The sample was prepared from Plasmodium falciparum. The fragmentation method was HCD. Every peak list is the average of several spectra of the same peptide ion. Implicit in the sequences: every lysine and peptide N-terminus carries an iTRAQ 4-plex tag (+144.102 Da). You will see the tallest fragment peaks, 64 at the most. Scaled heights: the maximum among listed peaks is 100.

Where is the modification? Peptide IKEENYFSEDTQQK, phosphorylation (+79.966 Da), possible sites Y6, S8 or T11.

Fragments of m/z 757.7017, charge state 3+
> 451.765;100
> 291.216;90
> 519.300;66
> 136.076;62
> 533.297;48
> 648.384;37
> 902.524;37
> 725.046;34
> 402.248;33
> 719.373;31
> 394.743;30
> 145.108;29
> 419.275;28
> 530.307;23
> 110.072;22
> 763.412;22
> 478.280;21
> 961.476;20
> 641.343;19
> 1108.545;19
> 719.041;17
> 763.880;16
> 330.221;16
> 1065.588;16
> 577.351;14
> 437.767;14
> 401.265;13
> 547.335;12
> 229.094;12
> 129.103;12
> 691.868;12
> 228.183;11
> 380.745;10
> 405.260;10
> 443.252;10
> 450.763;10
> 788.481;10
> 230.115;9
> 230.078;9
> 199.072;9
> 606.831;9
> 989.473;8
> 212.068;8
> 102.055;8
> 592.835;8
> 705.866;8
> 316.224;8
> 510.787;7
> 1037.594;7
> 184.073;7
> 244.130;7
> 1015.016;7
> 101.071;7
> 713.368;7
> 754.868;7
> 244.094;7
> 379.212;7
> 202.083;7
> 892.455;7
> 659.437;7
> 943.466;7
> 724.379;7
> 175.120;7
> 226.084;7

Compatible with b6²⁺ at 533.297, b7²⁺ at 606.831 and b6 at 1065.588: S8. Not compatible: Y6. It is S8, and not T11, that fits y4 at 648.384, y5 at 763.412 and y6 at 892.455. The position is S8, as in IKEENYFS(ph)EDTQQK.

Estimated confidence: firm, 99%
Ions assigned: 451.77 is b5²⁺, 291.22 is y1, 136.08 is Imm-Y, 533.30 is b6²⁺, 648.38 is y4, 902.52 is b5, 725.05 is precursor-H3PO4³⁺, 402.25 is y2-NH3, 394.74 is b4²⁺, 145.11 is whole tag, 419.28 is y2, 530.31 is y3-NH3, 763.41 is y5, 961.48 is y7-H3PO4, 641.34 is b8-H3PO4²⁺, 1108.55 is y8-H3PO4, 330.22 is b3²⁺, 1065.59 is b6, 401.27 is y2-H2O, 547.34 is y3, 443.25 is b5-NH3²⁺, 788.48 is b4, 230.12 is TQ internal, 606.83 is b7²⁺, 102.06 is Imm-E, 705.87 is b9-H3PO4²⁺, 1037.59 is a6, 101.07 is Imm-Q, 244.09 is EN internal, 892.46 is y6, 659.44 is b3, 226.08 is EN-H2O internal